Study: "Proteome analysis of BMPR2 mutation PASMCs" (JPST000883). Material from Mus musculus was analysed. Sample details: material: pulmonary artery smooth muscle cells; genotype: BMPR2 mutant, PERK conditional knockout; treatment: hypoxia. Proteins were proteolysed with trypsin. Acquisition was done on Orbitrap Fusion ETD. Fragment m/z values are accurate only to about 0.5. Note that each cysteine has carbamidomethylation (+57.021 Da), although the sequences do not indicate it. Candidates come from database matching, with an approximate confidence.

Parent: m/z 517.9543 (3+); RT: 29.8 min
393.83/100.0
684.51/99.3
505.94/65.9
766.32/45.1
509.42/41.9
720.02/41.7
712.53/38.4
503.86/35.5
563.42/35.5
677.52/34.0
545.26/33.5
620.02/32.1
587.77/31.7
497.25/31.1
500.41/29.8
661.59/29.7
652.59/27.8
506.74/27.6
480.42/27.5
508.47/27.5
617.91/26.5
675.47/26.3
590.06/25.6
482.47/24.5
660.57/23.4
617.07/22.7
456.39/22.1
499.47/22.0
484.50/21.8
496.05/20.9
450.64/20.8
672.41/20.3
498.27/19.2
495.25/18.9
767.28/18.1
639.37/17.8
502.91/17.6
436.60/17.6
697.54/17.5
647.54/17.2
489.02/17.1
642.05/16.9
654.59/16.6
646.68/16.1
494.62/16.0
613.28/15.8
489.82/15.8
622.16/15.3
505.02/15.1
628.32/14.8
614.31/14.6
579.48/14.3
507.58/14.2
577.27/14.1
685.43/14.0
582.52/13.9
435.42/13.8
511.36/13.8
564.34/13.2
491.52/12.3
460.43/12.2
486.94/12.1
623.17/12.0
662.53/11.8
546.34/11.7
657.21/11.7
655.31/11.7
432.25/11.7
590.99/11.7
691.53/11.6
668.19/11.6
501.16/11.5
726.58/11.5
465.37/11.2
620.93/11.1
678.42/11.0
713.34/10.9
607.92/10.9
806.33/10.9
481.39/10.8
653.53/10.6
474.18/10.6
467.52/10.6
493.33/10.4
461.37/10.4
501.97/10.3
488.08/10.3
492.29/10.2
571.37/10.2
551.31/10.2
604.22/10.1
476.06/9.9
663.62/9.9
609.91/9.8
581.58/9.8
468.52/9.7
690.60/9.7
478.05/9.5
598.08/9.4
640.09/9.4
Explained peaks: 432.25 y3 | 545.26 y4 | 393.83 y6++ | 563.42 y9++ | 620.02 y10++ | 684.51 y11++ | 720.02 y12++ | 766.32 b7 | 767.28 b7 isotope
Plausible peptides: {"LAELHSDLKIQER": "99%"}
Modified residues: none
Calculated mass: 1550.8417 Da
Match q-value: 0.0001
Protein match: Alpha-2-macroglobulin receptor-associated protein (Lrpap1, P55302)
Position in protein: 79-91
Organism: Mus musculus
Precursor neutral mass: 1550.841 Da